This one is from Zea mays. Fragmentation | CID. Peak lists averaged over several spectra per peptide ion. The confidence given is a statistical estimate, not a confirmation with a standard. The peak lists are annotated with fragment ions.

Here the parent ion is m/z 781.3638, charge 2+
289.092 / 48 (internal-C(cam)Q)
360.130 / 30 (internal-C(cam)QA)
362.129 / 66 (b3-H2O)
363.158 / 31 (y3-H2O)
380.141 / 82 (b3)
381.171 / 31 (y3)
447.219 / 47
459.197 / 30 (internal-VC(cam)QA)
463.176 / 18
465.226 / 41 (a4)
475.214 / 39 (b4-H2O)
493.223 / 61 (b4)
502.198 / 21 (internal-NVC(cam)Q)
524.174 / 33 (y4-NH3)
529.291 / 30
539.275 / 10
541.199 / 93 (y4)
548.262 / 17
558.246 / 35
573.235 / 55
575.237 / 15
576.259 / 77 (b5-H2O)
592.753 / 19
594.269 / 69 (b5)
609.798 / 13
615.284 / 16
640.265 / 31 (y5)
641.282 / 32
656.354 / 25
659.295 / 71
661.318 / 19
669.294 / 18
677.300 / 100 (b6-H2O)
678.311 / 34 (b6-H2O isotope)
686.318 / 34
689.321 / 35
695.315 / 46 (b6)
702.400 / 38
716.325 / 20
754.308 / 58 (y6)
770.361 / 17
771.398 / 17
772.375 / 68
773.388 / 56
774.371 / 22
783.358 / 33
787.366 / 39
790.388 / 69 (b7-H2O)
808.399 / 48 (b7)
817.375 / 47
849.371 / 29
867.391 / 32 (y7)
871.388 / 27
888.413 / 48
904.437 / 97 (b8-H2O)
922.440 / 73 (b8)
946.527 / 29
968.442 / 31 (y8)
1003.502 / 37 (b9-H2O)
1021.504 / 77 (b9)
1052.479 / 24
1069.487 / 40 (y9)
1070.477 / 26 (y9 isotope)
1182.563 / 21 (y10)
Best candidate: ESYITTLNVC(cam)QAY (0.99)
Mods: carbamidomethylation on C10
Formula: C68H104N16O24S
Monoisotopic mass: 1560.7130 Da
Intensity explained: 61%
Cleavages seen: 8 of 12